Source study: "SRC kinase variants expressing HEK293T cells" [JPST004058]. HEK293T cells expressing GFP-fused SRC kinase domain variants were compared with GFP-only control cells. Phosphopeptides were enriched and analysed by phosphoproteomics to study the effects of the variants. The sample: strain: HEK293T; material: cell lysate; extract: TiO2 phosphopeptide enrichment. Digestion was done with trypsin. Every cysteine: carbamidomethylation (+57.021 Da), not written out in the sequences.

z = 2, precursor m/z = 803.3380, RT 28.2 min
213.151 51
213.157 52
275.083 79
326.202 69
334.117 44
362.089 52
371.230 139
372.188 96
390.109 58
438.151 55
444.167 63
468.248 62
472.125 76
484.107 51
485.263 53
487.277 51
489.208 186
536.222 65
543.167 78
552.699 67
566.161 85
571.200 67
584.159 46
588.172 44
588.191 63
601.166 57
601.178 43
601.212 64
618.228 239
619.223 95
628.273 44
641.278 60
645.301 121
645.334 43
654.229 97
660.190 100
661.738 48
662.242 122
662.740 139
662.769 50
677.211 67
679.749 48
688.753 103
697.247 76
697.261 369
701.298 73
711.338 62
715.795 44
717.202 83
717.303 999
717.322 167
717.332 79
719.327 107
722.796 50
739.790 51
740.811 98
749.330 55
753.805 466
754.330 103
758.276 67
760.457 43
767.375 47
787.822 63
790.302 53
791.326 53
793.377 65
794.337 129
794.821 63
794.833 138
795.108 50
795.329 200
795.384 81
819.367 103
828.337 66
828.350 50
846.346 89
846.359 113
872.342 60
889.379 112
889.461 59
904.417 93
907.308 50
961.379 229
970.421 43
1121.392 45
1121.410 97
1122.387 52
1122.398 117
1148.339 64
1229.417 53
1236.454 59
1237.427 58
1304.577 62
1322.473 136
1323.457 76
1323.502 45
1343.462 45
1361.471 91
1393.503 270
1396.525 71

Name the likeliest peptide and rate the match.
1. VLASNCDEPMY[+79.9663]VK - 99%

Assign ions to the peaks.
213.157 [b2] | 275.083 [internal NC] | 371.230 [b4] | 390.109 [internal NCD] | 468.248 [b5-NH3] | 485.263 [b5] | 489.208 [y3] | 552.699 [y8-NH3++] | 571.200 [internal PMY[+79.9663]V] | 618.228 [y9++] | 628.273 [b6-NH3] | 645.301 [b6] | 661.738 [y10++] | 688.753 [y11-NH3++] | 697.261 [y11++] | 717.303 [y5] | 753.805 [y12++] | 794.337 [parent-H2O++] | 794.821 [parent-NH3++] | 794.833 [parent-H2O++ 13C] | 795.329 [parent-H2O++ 13C2] | 828.337 [y6-H2O] | 846.346 [y6] | 872.342 [b8-NH3] | 889.379 [b8] | 961.379 [y7] | 1121.410 [y8] | 1322.473 [y10] | 1343.462 [b11-NH3] | 1393.503 [y11]

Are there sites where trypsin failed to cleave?
None.

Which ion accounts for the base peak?
The peak at m/z 717.303 is y5: the last 5 residues (PMYVK), charge 1+.

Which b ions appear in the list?
b2, b4, b5, b6 and b8.

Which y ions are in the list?
y3, y5, y6, y7, y8, y9, y10, y11 and y12.